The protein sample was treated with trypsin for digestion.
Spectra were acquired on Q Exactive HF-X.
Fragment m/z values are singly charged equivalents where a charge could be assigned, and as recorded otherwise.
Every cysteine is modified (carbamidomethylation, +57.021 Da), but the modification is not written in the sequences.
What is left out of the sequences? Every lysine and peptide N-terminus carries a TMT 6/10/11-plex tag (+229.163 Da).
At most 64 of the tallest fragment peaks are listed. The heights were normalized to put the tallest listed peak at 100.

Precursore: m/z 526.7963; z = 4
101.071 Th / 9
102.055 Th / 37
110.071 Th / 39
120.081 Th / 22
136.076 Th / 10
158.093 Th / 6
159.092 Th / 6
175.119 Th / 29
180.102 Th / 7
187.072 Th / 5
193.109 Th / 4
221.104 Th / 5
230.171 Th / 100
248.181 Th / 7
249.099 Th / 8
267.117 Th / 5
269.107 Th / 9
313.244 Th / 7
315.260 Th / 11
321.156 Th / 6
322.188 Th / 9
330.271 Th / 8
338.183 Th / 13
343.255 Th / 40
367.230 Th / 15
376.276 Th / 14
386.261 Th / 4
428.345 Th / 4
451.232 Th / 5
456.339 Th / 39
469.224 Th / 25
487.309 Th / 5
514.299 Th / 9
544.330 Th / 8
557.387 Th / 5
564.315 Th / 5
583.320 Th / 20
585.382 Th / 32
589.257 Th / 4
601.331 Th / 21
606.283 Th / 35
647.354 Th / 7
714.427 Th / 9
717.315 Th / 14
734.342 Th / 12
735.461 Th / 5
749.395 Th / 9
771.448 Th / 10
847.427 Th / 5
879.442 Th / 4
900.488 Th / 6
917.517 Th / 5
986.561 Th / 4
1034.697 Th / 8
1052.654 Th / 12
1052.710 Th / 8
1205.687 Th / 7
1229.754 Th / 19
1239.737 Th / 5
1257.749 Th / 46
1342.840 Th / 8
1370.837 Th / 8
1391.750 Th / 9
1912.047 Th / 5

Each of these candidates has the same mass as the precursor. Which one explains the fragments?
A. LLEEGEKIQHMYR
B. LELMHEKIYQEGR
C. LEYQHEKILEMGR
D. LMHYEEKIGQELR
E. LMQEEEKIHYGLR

It is A, LLEEGEKIQHMYR.

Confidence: near certain
Peak identities: {"230.171": "whole tag", "1257.749": "b7", "343.255": "b1", "110.071": "imm H", "456.339": "b2", "102.055": "imm E", "606.283": "y4", "585.382": "b3", "175.119": "y1", "469.224": "y3", "1229.754": "a7", "717.315": "y5-NH3", "338.183": "y2", "734.342": "y5", "315.260": "a1", "136.076": "imm Y", "771.448": "b5", "269.107": "int. HM", "101.071": "imm Q", "714.427": "b4", "1370.837": "b8", "1342.840": "a8", "544.330": "int. GEK", "900.488": "b6", "158.093": "y1-NH3", "321.156": "y2-NH3", "1912.047": "b12-H2O", "487.309": "int. EK", "1239.737": "b7-H2O", "557.387": "a3", "847.427": "y6", "187.072": "int. EG", "589.257": "y4-NH3", "428.345": "a2"}